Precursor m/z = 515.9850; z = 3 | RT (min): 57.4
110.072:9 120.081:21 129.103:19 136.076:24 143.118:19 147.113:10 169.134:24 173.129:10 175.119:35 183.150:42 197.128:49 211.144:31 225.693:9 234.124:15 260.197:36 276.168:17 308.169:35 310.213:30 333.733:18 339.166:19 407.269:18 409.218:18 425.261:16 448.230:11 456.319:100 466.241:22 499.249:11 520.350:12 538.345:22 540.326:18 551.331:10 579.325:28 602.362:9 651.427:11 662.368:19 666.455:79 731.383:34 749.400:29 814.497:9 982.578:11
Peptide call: [Carbamidomethyl]-LHTGITSIPLPVLK (0.60) / LH[Carbamidomethyl]TGITSIPLPVLK (0.15) / something unlisted (0.25)
Peaks accounted for for the first candidate: y(4) at 456.32, y(6) at 666.46, int(PV) at 197.13, int(IP-CO) at 183.15, y(2) at 260.20, b(2) at 308.17, int(IP) at 211.14, int(LPV) at 310.21, b(7)-H2O at 749.40, b(5) at 579.33, int(PV-CO) at 169.13, b(4) at 466.24, a(1) at 143.12, b(6)-H2O at 662.37, y(1)-H2O at 129.10, y(6)++ at 333.73, b(3) at 409.22, int(PLPVL) at 520.35, b(4)-H2O at 448.23, a(5) at 551.33, y(1) at 147.11, immonium H at 110.07

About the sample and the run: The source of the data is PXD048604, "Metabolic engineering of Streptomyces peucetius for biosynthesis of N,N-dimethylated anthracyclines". Sample organism: Streptomyces peucetius subsp. caesius. The peptides come from proteins digested with trypsin. How were the spectra acquired? On Q Exactive HF, using HCD.